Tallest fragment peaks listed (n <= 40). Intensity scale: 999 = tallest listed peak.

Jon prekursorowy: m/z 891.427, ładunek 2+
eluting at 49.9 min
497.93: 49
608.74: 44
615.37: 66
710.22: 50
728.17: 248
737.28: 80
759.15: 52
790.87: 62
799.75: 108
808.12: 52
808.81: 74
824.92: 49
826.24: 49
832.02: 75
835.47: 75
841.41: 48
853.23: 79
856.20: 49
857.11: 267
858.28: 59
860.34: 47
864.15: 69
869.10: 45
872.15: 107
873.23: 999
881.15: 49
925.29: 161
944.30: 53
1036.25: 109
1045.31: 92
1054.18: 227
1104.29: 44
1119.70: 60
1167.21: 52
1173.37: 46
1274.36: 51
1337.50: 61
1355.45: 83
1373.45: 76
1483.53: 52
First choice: TDVLDAIESTGATVQDF (0.99)
Elemental formula: C76H120N18O31
Share of listed intensity explained: 40%
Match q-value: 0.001
Termini: one end was not made by the enzyme
Stretches of unproven order: T1-I7, G11-A12, Q15-F17
Assigned peaks:
- y7, 737.28
- y9, 925.29
- y10, 1054.18
- b7, 728.17
- b8, 857.11
- b9, 944.30
- b10, 1045.31
- b12, 1173.37
- b13, 1274.36
- b14, 1373.45
- y10-H2O, 1036.25
- b7-H2O, 710.22
- b14-H2O, 1355.45
- b15-H2O, 1483.53
- b8 13C, 858.28

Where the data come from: Organisms in this study: Halobacterium salinarum and Homo sapiens. Sample conditions: strain: NRC-1; material: gas vesicle-depleted cell lysate; medium: complex Halobacterium medium with trace metals (CM+). The protease used was trypsin. Which instrument and fragmentation? LTQ Orbitrap and CID. The fragment scans are low resolution (about ±0.5 m/z).